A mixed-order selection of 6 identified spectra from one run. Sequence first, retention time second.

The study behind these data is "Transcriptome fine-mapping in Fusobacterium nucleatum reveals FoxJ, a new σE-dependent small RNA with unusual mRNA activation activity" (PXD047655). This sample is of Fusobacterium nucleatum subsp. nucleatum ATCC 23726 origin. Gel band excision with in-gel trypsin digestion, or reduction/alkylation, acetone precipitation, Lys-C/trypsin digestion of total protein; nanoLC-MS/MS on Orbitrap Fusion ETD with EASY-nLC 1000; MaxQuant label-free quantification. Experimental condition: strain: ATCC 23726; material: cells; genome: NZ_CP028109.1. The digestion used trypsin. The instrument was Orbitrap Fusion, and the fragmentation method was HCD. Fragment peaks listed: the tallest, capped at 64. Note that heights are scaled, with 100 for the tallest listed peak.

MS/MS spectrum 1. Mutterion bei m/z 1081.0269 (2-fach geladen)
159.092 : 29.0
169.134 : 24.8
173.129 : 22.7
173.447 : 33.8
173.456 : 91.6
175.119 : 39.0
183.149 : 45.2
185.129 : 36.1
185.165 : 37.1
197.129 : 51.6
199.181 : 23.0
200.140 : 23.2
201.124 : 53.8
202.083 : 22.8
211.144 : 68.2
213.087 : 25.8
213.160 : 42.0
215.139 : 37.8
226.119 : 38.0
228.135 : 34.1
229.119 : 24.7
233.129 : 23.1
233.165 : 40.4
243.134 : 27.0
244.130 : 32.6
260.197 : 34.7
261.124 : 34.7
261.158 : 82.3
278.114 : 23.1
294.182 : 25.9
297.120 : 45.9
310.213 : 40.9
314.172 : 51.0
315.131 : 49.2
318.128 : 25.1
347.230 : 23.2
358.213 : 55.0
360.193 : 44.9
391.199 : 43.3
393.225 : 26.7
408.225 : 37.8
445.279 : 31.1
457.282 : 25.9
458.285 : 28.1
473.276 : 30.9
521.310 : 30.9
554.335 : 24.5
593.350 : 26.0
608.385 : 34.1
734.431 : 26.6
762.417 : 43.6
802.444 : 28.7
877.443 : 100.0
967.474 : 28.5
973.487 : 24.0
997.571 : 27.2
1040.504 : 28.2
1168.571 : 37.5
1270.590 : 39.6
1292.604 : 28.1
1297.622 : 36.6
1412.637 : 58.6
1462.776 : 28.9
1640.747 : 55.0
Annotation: 261.158: y2; 408.225: y3; 521.310: y4; 762.417: b6; 877.443: b7; 1040.504: b8; 1168.571: b9; 1412.637: b11; 1640.747: b13; 244.130: y2-NH3; 391.199: y3-NH3
Best candidate: DYRLTLDYQEDLDLFNK
Estimated probability: 0.99
Elution time: 110.0 minutes

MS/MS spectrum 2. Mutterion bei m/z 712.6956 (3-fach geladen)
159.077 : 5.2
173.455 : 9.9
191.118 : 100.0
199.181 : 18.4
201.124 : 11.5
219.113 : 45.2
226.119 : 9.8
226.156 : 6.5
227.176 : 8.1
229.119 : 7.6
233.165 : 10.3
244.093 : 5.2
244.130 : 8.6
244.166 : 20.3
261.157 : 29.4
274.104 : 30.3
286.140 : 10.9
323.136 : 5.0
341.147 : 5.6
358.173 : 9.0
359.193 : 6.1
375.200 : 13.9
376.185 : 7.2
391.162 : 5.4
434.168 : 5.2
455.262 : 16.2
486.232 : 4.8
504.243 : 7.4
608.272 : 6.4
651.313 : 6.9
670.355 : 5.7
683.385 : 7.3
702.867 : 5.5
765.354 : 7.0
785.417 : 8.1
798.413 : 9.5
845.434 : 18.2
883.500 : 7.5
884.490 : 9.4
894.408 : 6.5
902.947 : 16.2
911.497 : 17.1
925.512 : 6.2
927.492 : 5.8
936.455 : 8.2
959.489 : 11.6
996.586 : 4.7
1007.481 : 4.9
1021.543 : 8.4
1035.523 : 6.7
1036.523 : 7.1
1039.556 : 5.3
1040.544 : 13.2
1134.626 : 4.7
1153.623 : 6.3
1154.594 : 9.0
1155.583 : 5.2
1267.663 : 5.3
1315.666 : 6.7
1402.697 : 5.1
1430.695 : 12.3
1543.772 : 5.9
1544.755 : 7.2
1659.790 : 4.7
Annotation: 261.157: y2; 375.200: y3; 651.313: y5; 765.354: y6; 1007.481: y8; 702.867: y11^2; 845.434: y14^2; 902.947: y15^2; 959.489: y16^2; 219.113: b2; 504.243: b5; 244.130: y2-NH3; 358.173: y3-NH3; 486.232: b5-H2O; 191.118: a2; 201.124: internal LD-CO; 229.119: internal LD; 244.093: internal EN; 286.140: internal LDG; 376.185: internal FLD; 391.162: internal ENF
Best candidate: AFLDGIDRIQIENFENNK
Estimated probability: 0.99
Apparently also in the isolation window: ILESYGLDILHVSSGVPNPK (3+, m/z 713.39): 227.176: b2; 244.166: y2; 455.262: y4; 785.417: y8; 884.490: y9; 1021.543: y10; 1134.626: y11
Elution time: 102.2 minutes

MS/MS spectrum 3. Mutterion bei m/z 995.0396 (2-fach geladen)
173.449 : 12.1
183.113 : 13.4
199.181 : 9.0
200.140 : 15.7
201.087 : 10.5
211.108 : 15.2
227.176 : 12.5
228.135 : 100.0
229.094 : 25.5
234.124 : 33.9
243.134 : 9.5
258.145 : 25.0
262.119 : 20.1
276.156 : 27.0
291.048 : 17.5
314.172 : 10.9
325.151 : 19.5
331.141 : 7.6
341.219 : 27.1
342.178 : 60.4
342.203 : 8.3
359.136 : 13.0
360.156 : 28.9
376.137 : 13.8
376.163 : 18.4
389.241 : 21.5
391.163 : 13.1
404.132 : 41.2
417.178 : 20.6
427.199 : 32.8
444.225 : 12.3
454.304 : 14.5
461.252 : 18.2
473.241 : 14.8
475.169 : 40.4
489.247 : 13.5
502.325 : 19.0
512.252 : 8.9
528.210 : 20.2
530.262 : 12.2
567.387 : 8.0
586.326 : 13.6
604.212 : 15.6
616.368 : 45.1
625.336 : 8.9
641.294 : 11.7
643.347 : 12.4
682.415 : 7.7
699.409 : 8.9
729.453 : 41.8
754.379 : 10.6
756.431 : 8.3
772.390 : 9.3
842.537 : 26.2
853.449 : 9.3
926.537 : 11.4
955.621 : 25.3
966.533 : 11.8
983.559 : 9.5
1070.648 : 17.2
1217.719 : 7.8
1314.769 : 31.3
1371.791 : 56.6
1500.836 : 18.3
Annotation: 276.156: y2; 389.241: y3; 502.325: y4; 616.368: y5; 729.453: y6; 842.537: y7; 955.621: y8; 1070.648: y9; 1217.719: y10; 1314.769: y11; 1371.791: y12; 1500.836: y13; 228.135: b2; 342.178: b3; 489.247: b4; 258.145: y2-H2O; 211.108: b2-NH3; 325.151: b3-NH3; 200.140: a2; 461.252: a4; 199.181: internal LL-CO; 227.176: internal LL; 229.094: internal NN; 234.124: internal NF-CO; 243.134: internal IE; 262.119: internal NF; 341.219: internal LLN; 342.203: internal DLL; 360.156: internal PFD; 376.163: internal NNF; 391.163: internal NFE; 417.178: internal GPFD; 454.304: internal LLLN; 473.241: internal PFDL; 586.326: internal PFDLL; 699.409: internal PFDLLL
Best candidate: LNNFEGPFDLLLNLIEK
Estimated probability: 0.99
Elution time: 133.9 minutes

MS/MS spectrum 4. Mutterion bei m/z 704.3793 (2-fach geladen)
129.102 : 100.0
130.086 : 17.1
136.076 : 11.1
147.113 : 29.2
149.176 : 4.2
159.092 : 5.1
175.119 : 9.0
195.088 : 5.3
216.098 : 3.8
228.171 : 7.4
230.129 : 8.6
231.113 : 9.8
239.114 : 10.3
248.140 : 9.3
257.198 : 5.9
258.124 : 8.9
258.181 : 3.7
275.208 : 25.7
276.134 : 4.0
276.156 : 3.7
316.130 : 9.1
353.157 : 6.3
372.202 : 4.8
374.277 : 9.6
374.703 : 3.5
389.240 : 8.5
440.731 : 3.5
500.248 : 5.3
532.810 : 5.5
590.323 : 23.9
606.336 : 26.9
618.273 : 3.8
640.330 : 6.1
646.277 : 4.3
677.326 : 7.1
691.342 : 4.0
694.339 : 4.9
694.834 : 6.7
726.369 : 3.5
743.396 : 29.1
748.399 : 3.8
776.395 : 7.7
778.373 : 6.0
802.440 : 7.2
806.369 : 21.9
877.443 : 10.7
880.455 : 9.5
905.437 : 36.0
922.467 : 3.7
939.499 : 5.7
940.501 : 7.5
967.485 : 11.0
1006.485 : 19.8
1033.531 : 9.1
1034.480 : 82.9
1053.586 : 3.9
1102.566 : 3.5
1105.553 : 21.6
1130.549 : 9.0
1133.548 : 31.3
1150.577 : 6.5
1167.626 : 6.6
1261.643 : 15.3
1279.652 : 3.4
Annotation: 147.113: y1; 275.208: y2; 374.277: y3; 532.810: y8^2; 590.323: y9^2; 500.248: b4; 776.395: b6; 905.437: b7; 1034.480: b8; 1133.548: b9; 1261.643: b10; 129.102: y1-H2O; 130.086: y1-NH3; 257.198: y2-H2O; 258.181: y2-NH3; 748.399: a6; 877.443: a7; 1006.485: a8; 1105.553: a9; 136.076: Imm-Y
Best candidate: LDDRYIEEVKK
Estimated probability: 0.99
Apparently also in the isolation window: QFYSHHGLNFR (2+, m/z 703.34): 175.119: y1; 276.134: b2; 606.336: y5; 743.396: y6; 880.455: y7; 967.485: y8; 1130.549: y9
Elution time: 56.2 minutes

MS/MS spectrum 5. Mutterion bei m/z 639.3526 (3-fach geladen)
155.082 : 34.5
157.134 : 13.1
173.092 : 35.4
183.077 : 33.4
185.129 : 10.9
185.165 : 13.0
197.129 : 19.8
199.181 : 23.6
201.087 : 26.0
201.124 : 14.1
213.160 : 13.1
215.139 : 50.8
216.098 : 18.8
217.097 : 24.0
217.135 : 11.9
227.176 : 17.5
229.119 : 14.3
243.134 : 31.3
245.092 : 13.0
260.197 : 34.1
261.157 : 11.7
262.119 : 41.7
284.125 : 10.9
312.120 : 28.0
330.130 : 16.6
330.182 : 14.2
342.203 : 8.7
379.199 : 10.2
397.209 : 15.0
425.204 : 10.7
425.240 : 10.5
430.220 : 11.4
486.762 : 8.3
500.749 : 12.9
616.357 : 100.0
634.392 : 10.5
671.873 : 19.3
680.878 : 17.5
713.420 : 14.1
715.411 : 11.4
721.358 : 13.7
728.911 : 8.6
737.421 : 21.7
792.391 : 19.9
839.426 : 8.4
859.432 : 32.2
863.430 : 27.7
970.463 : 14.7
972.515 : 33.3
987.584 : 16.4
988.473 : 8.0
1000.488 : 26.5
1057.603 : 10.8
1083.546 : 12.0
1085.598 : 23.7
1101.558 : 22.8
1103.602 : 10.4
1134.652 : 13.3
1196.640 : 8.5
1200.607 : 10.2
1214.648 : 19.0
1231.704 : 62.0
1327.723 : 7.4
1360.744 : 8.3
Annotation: 260.197: y2; 987.584: y8; 1134.652: y9; 1231.704: y10; 616.357: y10^2; 1360.744: y11; 680.878: y11^2; 737.421: y12^2; 201.087: b2; 330.130: b3; 671.873: y11-H2O^2; 728.911: y12-NH3^2; 183.077: b2-H2O; 312.120: b3-H2O; 425.204: b4-H2O; 173.092: a2
Best candidate: EAEILEPFSLREEIIK
Estimated probability: 0.99
Apparently also in the isolation window: FNIDILTVHAAGGSEMLK (3+, m/z 639.34): 262.119: b2; 721.358: y7; 792.391: y8; 863.430: y9; 1000.488: y10; 1200.607: y12
Elution time: 103.3 minutes

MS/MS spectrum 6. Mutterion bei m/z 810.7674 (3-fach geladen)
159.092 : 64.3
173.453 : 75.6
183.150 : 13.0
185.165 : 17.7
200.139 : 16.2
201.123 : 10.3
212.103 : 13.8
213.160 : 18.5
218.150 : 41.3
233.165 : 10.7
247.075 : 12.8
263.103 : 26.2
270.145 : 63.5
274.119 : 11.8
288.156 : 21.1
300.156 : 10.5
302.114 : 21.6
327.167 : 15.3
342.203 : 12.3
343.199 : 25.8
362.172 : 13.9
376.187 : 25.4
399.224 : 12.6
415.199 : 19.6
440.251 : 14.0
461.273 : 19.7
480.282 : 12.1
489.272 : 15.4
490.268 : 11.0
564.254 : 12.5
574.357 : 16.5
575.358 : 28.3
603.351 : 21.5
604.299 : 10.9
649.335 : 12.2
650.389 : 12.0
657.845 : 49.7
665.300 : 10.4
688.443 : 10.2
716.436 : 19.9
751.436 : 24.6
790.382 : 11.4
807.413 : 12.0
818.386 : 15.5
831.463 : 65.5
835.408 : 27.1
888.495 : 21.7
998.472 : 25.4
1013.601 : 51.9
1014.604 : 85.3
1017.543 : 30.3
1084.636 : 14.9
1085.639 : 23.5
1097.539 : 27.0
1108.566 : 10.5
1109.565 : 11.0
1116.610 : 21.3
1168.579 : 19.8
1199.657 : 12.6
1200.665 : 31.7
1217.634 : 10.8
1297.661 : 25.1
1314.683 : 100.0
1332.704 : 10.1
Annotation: 218.150: y2; 480.282: y4; 650.389: y6; 751.436: y7; 888.495: y8; 1217.634: y11; 1314.683: y12; 657.845: y12^2; 343.199: b3; 490.268: b4; 603.351: b5; 716.436: b6; 831.463: b7; 1017.543: b8; 1116.610: b9; 200.139: y2-H2O; 201.123: y2-NH3; 1297.661: y12-NH3; 649.335: y12-NH3^2; 575.358: a5; 688.443: a6; 342.203: internal LLD; 362.172: internal VDF; 376.187: internal DFL; 415.199: internal LDW; 489.272: internal DFLL; 564.254: internal PNTNH; 665.300: internal PNTNHT; 159.092: Imm-W
Best candidate: KVDFLLDWVPNTNHTGLYVAK
Estimated probability: 0.99
Apparently also in the isolation window: SSLMDAPSAAILNSLK (2+, m/z 809.43): 288.156: b3; 461.273: y4; 574.357: y5; 1013.601: y10; 1084.636: y11
Elution time: 107.8 minutes